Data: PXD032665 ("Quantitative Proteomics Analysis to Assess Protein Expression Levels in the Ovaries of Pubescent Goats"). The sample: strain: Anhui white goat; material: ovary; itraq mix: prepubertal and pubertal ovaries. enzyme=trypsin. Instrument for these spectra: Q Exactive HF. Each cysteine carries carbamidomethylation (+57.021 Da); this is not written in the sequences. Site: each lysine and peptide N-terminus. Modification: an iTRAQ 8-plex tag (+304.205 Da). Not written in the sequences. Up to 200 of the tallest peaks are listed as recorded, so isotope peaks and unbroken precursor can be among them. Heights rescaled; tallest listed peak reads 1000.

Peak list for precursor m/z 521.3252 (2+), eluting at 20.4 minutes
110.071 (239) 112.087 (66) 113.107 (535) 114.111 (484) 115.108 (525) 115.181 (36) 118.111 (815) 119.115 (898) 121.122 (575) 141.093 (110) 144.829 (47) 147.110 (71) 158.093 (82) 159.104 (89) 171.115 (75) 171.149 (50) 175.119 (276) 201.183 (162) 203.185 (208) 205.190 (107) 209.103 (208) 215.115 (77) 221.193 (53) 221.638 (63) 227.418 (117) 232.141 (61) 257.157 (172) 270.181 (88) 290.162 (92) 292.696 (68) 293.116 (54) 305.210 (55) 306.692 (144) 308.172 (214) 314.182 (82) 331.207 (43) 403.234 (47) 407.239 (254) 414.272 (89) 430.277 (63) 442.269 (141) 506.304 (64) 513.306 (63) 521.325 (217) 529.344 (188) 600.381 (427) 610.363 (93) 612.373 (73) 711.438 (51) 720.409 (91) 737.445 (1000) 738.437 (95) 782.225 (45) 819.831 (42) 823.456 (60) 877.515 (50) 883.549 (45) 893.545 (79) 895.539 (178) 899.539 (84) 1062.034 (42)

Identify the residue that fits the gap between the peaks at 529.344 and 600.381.
The gap comes to 71.037. The residue that fits is alanine (A), residue mass 71.037.

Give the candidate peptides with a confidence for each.
- HAVVVGR (confident)

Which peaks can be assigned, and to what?
H immonium	110.07
R-NH3 immonium	112.09
reporter	113.11
reporter	114.11
reporter	115.11
reporter	118.11
reporter	119.12
reporter	121.12
y1-NH3	158.09
y1	175.12
y2-NH3	215.12
y2	232.14
int(AVV)	270.18
whole tag	305.21
y3-NH3	314.18
y3	331.21
a1	414.27
y4	430.28
b1	442.27
b2	513.31
precursor++	521.33
y5	529.34
y6	600.38
b3	612.37
b4	711.44

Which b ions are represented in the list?
b1, b2, b3 and b4.